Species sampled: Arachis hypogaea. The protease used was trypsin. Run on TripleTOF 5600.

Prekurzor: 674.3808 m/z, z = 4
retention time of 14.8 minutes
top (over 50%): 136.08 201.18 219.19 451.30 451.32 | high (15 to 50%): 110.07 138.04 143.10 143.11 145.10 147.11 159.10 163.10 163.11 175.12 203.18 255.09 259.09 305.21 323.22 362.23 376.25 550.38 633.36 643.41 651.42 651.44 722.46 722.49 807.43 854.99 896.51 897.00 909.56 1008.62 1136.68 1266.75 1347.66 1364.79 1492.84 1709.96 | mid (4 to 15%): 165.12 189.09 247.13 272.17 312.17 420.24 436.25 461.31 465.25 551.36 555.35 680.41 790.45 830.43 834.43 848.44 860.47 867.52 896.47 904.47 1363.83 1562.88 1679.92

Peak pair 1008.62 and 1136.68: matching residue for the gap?
Delta = 128.06; match: glutamine (Q) (residue mass 128.06).

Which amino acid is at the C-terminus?
Lysine, i.e. K.

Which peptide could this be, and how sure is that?
  (itraq8)-GK(itraq8)DVQEVQSETYATVK(itraq8) | 0.99

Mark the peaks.
136.08 [immonium Y] | 305.21 [intact tag] | 362.23 [b1] | 451.32 [y1] | 550.38 [y2] | 633.36 [b6++] | 651.44 [y3] | 722.46 [y4] | 790.45 [b9++] | 867.52 [y5-H2O] | 896.47 [b11-H2O++] | 897.00 [b11-NH3++] | 909.56 [b3] | 1008.62 [b4] | 1136.68 [b5] | 1364.79 [b7] | 1492.84 [b8] | 1562.88 [b9-NH3]

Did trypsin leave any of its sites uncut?
Missed after K2; count 1.

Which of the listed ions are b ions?
b1, b3, b4, b5, b6, b7, b8 and b9.